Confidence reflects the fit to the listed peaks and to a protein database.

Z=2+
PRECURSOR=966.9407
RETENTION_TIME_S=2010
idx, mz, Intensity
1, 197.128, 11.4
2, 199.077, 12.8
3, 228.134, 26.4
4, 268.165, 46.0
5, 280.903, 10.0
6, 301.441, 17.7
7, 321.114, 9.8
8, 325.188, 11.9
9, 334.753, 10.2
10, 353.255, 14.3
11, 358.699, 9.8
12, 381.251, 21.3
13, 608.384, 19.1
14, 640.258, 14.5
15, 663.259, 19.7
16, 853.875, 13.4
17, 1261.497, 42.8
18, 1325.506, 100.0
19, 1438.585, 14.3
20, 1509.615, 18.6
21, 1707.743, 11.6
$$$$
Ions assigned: y5 (640.258); y12 (1325.506); y12++ (663.259); y13 +L (1438.585); y14 +A (1509.615); b2 +VQ (228.134); b3 +P (325.188); b6 +VAL (608.384); PV internal (197.128); PVA internal (268.165); PVAL internal (381.251)
Best hit: VQPVALPNGC(+57.02)AADGTM(+15.99)C(+57.02)R
Posterior probability: 90%
Mods: carbamidomethylation on C10, oxidation on M16 and carbamidomethylation on C17
Elemental formula: C77H129N25O27S3
Theoretical neutral mass: 1931.8652 Da
Matched intensity: 67%
Cleavages seen: 6 of 17
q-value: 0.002
Neutral mass: 1931.867 Da
Order not fixed by the main ion series: V1-Q2, P7-D13, G14-R18

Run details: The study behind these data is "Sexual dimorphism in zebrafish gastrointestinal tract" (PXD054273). The origin of the sample is Danio rerio. Experimental condition: material: gastrointestinal tract. The sample was digested using trypsin. Tandem mass spectra were obtained on Q Exactive HF by means of HCD fragmentation.